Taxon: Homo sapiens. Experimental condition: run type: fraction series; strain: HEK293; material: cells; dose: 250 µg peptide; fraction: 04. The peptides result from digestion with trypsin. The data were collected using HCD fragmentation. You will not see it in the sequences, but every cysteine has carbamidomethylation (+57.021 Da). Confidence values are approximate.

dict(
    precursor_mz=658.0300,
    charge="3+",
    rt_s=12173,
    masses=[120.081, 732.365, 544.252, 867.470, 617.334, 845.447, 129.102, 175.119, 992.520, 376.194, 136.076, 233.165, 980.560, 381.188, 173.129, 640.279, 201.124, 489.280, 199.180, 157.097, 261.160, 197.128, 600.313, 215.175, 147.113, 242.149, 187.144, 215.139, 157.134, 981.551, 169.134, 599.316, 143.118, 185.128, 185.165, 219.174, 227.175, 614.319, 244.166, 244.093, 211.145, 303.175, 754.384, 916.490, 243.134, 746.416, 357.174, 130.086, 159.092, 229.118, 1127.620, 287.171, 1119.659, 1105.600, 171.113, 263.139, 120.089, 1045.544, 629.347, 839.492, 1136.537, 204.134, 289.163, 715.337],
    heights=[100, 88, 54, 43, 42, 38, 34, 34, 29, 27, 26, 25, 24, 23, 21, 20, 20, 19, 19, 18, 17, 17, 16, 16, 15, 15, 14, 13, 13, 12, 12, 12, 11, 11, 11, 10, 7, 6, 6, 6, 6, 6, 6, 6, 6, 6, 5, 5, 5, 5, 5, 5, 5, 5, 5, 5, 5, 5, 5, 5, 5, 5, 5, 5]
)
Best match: [Carbamyl]-TVHYLPILFIDQLSNR
Match confidence: high
PTMs: carbamylation on the N-terminus
Explained intensity: 70%
Backbone bonds with an ion: 12 of 15
Protein's organism: Homo sapiens
Assignments:
- immonium F, 120.081
- immonium Y, 136.076
- internal-LS-28, 173.129
- y1, 175.119
- internal-IL-28, 199.180
- internal-LS, 201.124
- internal-LP, 211.145
- internal-IL, 227.175
- internal-ID, 229.118
- internal-LF-28, 233.165
- internal-QL, 242.149
- internal-DQ, 244.093
- internal-LF, 261.160
- y2, 289.163
- internal-IDQ, 357.174
- y3, 376.194
- b3, 381.188
- y4, 489.280
- b4, 544.252
- y5-18, 599.316
- y5-17, 600.313
- y5, 617.334
- y6-17, 715.337
- y6, 732.365
- b6, 754.384
- y7, 845.447
- b7, 867.470
- b8, 980.560
- y8, 992.520
- y9, 1105.600
- b9, 1127.620